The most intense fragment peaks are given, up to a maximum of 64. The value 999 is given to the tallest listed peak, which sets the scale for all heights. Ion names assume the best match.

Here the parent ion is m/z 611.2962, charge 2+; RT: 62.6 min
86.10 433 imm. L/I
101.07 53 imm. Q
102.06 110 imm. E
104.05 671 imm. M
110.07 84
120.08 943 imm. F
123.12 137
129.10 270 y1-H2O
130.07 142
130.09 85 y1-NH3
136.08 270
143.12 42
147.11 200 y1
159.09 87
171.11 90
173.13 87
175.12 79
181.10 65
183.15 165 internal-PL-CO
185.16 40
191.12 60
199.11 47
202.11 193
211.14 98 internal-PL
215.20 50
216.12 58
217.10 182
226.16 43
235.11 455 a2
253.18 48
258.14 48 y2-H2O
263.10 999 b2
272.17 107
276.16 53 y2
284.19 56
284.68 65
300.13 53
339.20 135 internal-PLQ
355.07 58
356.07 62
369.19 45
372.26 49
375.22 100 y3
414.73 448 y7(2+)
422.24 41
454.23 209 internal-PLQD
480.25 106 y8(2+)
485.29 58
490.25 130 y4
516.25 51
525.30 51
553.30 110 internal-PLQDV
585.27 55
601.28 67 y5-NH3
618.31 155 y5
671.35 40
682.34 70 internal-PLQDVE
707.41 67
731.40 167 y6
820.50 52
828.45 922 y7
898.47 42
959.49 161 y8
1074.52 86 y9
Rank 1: FDMPLQDVEK [0.99]
Modified residues: none; Formula: C54H84N12O18S; Monoisotopic mass: 1220.5747 Da; Intensity explained: 73%; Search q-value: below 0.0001; From protein: 40S ribosomal protein S15a (Esi_0051_0091, D7G3J4); Protein positions: 136-145; Observed mass: 1220.578 Da; Order taken from the database: none

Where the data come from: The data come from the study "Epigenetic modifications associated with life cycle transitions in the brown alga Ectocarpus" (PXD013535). The sample under study is from Ectocarpus siliculosus. Recorded for this sample: strain: Ec32; material: histones from isolated nuclei; extract: acid-extracted histones, SDS-PAGE gel band, protease digest. The proteins underwent trypsin digestion. Acquisition: HCD on Q Exactive HF-X.